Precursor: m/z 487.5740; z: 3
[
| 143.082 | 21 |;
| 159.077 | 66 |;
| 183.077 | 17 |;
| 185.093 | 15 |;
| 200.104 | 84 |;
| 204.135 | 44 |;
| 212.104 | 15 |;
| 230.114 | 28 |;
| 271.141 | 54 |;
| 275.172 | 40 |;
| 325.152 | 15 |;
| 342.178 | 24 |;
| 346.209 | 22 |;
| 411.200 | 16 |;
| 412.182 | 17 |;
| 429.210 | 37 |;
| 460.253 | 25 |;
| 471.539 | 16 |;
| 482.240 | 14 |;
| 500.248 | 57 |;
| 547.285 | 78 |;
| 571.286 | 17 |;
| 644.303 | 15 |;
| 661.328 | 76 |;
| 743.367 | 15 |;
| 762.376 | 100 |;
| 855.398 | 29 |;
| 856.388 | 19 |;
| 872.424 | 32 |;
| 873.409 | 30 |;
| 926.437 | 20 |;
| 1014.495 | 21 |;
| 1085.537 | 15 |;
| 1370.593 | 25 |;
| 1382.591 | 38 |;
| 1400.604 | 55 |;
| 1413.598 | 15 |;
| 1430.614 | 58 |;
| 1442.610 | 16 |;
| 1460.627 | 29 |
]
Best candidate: SAAQAAAQTNSNAAGK, probability 0.99
Formula: C57H97N21O24 | Theoretical neutral mass: 1459.7015 Da | Mass error: -0.9 ppm | Bonds covered: 12 of 15 | Measured neutral mass: 1459.700 Da
Fragment matches:
143.082	int. AA
159.077	b2
200.104	int. AQ
204.135	y2
212.104	b3-H2O
230.114	b3
271.141	int. AAQ
275.172	y3
342.178	int. AAQA
346.209	y4
411.200	b5-H2O
412.182	b5-NH3
429.210	b5
460.253	y5
482.240	b6-H2O
500.248	b6
547.285	y6
571.286	b7
644.303	y7-NH3
661.328	y7
762.376	y8
872.424	y9-H2O
873.409	y9-NH3
1014.495	y11-H2O
1085.537	y12-H2O

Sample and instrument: Sample from Mus musculus. Protein digestion was performed with trypsin. The spectra were recorded on Q Exactive HF. The peak lists were processed by MaxQuant, which moves fragments of known charge to their 1+ m/z.